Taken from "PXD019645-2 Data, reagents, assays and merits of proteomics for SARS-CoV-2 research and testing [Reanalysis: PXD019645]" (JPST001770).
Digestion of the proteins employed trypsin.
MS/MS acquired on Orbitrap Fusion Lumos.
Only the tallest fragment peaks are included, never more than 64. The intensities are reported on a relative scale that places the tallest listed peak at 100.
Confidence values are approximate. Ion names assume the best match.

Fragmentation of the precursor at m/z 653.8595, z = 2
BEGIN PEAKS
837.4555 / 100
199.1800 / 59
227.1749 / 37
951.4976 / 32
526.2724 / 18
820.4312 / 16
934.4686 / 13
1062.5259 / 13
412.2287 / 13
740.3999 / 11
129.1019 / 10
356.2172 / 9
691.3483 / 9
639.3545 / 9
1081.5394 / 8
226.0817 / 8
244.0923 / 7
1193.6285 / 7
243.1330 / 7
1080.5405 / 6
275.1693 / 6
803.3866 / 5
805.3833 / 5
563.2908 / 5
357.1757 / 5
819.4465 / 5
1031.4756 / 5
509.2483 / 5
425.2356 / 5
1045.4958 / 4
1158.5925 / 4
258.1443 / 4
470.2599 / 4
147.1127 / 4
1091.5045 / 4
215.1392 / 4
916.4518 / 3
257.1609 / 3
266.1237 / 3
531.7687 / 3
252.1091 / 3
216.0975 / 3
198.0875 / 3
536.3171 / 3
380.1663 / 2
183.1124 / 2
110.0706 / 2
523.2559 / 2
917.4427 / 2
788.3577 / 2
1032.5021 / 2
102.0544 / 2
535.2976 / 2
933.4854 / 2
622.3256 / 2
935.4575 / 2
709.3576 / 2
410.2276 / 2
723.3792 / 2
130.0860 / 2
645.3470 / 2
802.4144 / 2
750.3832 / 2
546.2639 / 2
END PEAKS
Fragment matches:
y7 837.4555
a2 199.1800
b2 227.1749
y8 951.4976
y4 526.2724
y7-17 820.4312
y8-17 934.4686
y9-18 1062.5259
y3 412.2287
y6 740.3999
y1-18 129.1019
b3 356.2172
internal PTINHQ 691.3483
y5 639.3545
y9 iso1 1081.5394
internal EN-18 226.0817
internal EN 244.0923
y10 1193.6285
internal LE 243.1330
y9 1080.5405
y2 275.1693
internal PTINH 563.2908
internal LEN 357.1757
y7-18 819.4465
y4-17 509.2483
y2-17 258.1443
b4 470.2599
y1 147.1127
internal TI 215.1392
y2-18 257.1609
internal HQ 266.1237
y9-18^2 531.7687
internal NH 252.1091
internal EN-28 216.0975
internal NHQ 380.1663
H immonium 110.0706
E immonium 102.0544
y8-18 933.4854
y5-17 622.3256
y7-18^2 410.2276
y6-17 723.3792
y1-17 130.0860
p-17^2 645.3470
Interpretation: LLENPTINHQK
Match confidence: 99%
PTMs: none | Formula: C57H95N17O18 | Bond coverage: 10 of 10